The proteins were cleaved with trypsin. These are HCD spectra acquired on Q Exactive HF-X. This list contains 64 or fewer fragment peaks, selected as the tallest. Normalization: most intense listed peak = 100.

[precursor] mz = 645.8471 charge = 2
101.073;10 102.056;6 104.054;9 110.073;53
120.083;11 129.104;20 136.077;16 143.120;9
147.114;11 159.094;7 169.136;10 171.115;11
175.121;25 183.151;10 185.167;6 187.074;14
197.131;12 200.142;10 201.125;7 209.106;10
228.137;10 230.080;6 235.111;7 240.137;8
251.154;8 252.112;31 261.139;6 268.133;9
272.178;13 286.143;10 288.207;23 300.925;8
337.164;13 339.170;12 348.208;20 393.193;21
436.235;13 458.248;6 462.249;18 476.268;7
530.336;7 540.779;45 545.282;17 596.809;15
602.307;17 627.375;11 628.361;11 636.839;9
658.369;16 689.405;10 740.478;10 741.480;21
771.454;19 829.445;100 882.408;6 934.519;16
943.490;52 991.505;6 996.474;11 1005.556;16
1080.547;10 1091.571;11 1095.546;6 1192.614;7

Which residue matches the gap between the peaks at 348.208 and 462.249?
Gap of 114.041 observed, consistent with residue mass 114.043 for asparagine (N).

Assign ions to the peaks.
104.054 = imm. M | 110.073 = imm. H | 175.121 = y1 | 183.151 = a2 | 288.207 = y2 | 348.208 = b3 | 462.249 = b4 | 476.268 = y4 | 540.779 = y10^2+ | 636.839 = parent-H2O^2+ | 829.445 = y8 | 943.490 = y9 | 1080.547 = y10

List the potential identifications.
PLHNPANAMGIR (0.99)